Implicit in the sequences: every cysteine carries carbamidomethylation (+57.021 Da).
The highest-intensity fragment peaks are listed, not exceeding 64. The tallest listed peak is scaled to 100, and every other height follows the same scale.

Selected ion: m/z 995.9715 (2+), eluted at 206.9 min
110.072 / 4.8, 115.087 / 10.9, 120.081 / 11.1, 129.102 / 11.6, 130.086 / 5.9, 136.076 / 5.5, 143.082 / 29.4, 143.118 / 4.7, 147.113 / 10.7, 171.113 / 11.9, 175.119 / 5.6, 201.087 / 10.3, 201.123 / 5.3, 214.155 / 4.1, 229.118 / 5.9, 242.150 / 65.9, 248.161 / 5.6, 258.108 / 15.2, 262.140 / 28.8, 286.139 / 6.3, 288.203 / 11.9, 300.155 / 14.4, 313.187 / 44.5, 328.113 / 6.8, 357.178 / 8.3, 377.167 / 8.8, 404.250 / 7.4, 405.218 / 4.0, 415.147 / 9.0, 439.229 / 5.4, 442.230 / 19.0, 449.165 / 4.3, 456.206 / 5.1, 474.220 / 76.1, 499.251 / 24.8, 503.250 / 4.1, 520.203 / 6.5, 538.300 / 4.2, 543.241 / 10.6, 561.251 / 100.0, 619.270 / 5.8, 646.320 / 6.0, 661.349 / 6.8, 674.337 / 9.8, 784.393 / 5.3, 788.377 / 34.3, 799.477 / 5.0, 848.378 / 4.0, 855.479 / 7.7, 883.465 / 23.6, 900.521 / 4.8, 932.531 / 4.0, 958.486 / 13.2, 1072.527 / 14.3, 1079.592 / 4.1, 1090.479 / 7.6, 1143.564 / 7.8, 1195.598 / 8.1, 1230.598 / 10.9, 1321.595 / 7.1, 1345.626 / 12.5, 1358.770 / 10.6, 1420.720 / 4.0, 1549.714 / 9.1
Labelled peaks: y1 +K at 147.113, y2 +D at 262.140, y3 +D at 377.167, y4 +P at 474.220, y5 +S at 561.251, y6 +I at 674.337, y7 +N at 788.377, y9 +GI at 958.486, y10 +N at 1072.527, y11 +A at 1143.564, y12 +S at 1230.598, y13 +D at 1345.626, y15 +GF at 1549.714, b1 +[Carbamyl]-V at 143.082, b2 +V at 242.150, b3 +A at 313.187, b4 +E at 442.230, b5 +G at 499.251, b6 +F at 646.320, b8 +DS at 848.378, b11 +ANG at 1090.479, y1-18 at 129.102, y1-17 at 130.086, y4-18 at 456.206, y5-18 at 543.241, a1 at 115.087, a2 at 214.155, int. VA-28 at 143.118, int. VA at 171.113, int. AE at 201.087, int. IS at 201.123, int. AEG at 258.108, int. VAE at 300.155, int. PDD at 328.113, int. VAEG at 357.178, int. SPDD at 415.147, int. EGFD at 449.165, Imm-F at 120.081
Possible identities:
#1 [Carbamyl]-VVAEGFDSANGINISPDDK (secure, 99%)
Modified residues: carbamylation on the N-terminus
Elemental formula: C84H131N23O33
Monoisotopic mass: 1989.9280 Da
Bond coverage: 18 of 18
From protein: Serum paraoxonase/arylesterase 2 (PON2, Q15165)
Protein's organism: Homo sapiens

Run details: Taxonomy: Homo sapiens. Sample conditions: material: cell line; strain: KURAMOCHI. Protease for the digest: trypsin. Which fragmentation method? HCD.